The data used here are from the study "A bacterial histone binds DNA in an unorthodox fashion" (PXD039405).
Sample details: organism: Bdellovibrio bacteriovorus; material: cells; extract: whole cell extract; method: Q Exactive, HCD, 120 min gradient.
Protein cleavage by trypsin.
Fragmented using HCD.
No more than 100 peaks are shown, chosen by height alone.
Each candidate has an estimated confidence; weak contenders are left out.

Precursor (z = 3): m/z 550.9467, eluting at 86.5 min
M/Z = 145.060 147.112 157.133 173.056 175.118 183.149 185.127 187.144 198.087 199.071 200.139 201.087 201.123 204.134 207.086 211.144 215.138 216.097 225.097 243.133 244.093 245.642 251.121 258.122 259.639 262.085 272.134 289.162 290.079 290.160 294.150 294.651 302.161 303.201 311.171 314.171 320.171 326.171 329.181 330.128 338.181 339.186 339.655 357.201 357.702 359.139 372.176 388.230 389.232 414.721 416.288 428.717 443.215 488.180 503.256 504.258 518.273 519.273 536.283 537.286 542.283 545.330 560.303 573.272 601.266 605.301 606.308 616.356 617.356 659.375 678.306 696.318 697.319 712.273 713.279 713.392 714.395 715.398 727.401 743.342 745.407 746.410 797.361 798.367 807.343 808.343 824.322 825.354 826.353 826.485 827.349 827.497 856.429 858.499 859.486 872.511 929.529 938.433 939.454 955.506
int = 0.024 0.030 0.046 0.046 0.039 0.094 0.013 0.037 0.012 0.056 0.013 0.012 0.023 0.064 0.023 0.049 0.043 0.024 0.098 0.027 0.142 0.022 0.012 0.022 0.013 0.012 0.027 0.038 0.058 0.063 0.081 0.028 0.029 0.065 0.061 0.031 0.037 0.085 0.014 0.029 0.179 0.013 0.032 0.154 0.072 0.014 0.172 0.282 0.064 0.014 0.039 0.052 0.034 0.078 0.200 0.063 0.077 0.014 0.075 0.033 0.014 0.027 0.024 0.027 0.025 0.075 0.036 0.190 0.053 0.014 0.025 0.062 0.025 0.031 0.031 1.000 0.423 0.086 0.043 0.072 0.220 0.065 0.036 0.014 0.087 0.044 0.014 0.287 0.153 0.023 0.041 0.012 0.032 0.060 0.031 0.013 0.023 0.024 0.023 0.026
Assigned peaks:
y1: 175.118
y3: 289.162
y4: 388.230
y5: 503.256
y7: 713.392
y7^2+: 357.201
b2: 225.097
b3: 338.181
b5: 536.283
b6: 696.318
b7: 825.354
b8: 938.433
y3-17: 272.134
b2-18: 207.086
b3-18: 320.171
b5-18: 518.273
b5-18^2+: 259.639
b6-18: 678.306
b6-18^2+: 339.655
b7-18: 807.343
a7: 797.361
internal-IP-28: 183.149
internal-SI: 201.123
internal-IP: 211.144
internal-EI-28: 215.138
internal-EI: 243.133
internal-TC(+57.02): 262.085
internal-C(+57.02)E: 290.079
internal-PLD: 326.171
internal-PTC(+57.02): 359.139
internal-PTC(+57.02)E: 488.180
internal-PTC(+57.02)EI: 601.266
b3 isotope: 339.186
y7^2+ isotope: 357.702
y4 isotope: 389.232
y5 isotope: 504.258
b5-18 isotope: 519.273
b5 isotope: 537.286
b6 isotope: 697.319
y7 isotope: 714.395
y7 2nd isotope: 715.398
a7 isotope: 798.367
b7-18 isotope: 808.343
b7 isotope: 826.353
b7 2nd isotope: 827.349
Possible peptides:
1. HSIPTC(+57.02)EIPLDVGGR (prob. 0.99)
Elemental formula: C70H115N21O23S
Monoisotopic mass: 1649.8195 Da
Intensity explained: 64%
Bond coverage: 10 of 14
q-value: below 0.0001
Protein: Glucose-6-phosphate isomerase (B9G79_14760, A0A1Z3NBC0)
Location: 163-177
Species: Bdellovibrio bacteriovorus
Stretches of unproven order: H1-S2, P4-T5, P9-L10
Probable co-eluting peptide: GDALEAEIVGK/2 at m/z 551.29, with y1 147.112, b2 173.056, y2 204.134, b3 244.093, y3 303.201, y4 416.288, y5 545.330, y7 745.407, y9 929.529